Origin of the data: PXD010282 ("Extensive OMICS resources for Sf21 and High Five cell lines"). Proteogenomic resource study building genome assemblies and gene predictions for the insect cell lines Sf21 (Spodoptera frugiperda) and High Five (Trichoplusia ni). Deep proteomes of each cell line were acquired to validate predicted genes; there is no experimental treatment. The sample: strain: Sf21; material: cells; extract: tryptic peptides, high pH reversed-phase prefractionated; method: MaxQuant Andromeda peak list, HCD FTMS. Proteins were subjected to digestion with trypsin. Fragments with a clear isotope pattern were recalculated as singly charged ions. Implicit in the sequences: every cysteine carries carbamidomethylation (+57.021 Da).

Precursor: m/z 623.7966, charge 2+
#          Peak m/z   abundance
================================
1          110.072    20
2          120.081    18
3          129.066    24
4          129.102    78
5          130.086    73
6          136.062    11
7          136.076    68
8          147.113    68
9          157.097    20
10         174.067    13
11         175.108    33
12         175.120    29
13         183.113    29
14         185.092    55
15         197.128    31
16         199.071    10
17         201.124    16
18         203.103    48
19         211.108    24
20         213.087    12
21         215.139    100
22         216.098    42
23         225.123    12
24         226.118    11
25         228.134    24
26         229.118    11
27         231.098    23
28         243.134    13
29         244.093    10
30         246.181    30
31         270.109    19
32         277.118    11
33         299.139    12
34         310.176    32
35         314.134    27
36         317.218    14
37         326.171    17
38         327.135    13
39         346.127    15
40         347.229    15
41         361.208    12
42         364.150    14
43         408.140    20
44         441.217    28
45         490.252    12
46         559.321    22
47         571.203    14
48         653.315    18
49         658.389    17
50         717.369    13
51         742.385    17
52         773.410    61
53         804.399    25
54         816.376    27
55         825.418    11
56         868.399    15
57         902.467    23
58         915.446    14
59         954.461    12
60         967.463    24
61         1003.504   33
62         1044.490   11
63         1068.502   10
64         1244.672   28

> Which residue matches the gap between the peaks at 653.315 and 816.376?
Here the gap is 163.061, a match for tyrosine (Y) with its residue mass of 163.063.

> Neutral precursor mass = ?
Take the m/z, subtract 1.00728, multiply what remains by 2, and you get 1245.579 Da.

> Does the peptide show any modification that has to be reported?
No, none to report.

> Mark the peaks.
147.113 -> y1+ +K, 246.181 -> y2+ +V, 361.208 -> y3+ +D, 490.252 -> y4+ +E, 653.315 -> y5+ +Y, 816.376 -> y6+ +Y, 915.446 -> y7+ +V, 1044.490 -> y8+ +E, 203.103 -> b2+ +TT, 129.102 -> y1-H2O+, 130.086 -> y1-NH3+, 185.092 -> b2-H2O+, 314.134 -> b3-H2O+, 175.108 -> a2+, 408.140 -> int YED, 571.203 -> int YYED, 136.076 -> Imm-Y

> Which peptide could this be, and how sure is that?
TTEVYYEDVK
Certainty: confident, 99%

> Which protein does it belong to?
Very long-chain specific acyl-CoA dehydrogenase, mitochondrial (LOC118278275, A0A9R0DHH9, Spodoptera frugiperda), residues 280 to 289; the same sequence is also encoded elsewhere (other genes: 2).